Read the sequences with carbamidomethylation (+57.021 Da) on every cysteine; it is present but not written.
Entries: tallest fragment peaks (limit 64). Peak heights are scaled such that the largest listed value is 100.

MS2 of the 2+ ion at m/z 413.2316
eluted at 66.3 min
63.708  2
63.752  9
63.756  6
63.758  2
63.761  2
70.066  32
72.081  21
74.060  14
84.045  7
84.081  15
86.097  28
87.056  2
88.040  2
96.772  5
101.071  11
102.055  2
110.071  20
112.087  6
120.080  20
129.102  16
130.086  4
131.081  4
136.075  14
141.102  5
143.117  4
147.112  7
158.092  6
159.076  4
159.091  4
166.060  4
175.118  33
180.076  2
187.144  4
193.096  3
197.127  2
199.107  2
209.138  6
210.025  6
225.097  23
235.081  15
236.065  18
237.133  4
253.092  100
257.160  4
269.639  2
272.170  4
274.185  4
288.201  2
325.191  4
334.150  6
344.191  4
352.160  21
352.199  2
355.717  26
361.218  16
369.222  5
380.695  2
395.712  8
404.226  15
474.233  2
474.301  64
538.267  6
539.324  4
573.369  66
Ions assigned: 175.12 = y1, 274.19 = y2, 361.22 = y3, 474.30 = y4, 573.37 = y5, 355.72 = y6++, 253.09 = b2, 352.16 = b3, 158.09 = y1-NH3, 257.16 = y2-NH3, 344.19 = y3-NH3, 235.08 = b2-H2O, 334.15 = b3-H2O, 88.04 = a1, 225.10 = a2, 404.23 = precursor-H2O++, 209.14 = internal-HV-CO, 237.13 = internal-HV, 72.08 = Imm-V, 86.10 = Imm-L/I, 110.07 = Imm-H, 112.09 = Imm-R-NH3
Peptide call: DHVLSVR
Confidence: confident
Close rivals: none
PTMs: none | Chemical formula: C35H60N12O11 | Precursor error: -2.2 ppm | Intensity explained: 64% | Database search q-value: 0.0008

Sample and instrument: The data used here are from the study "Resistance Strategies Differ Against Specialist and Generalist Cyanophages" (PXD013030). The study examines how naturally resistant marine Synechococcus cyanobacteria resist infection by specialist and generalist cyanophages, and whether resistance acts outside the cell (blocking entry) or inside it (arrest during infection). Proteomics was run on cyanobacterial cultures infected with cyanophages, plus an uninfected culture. The sample: organism: Synechococcus; treatment: cyanophage infection. The digestion used trypsin. Spectra were recorded on Q Exactive using HCD fragmentation.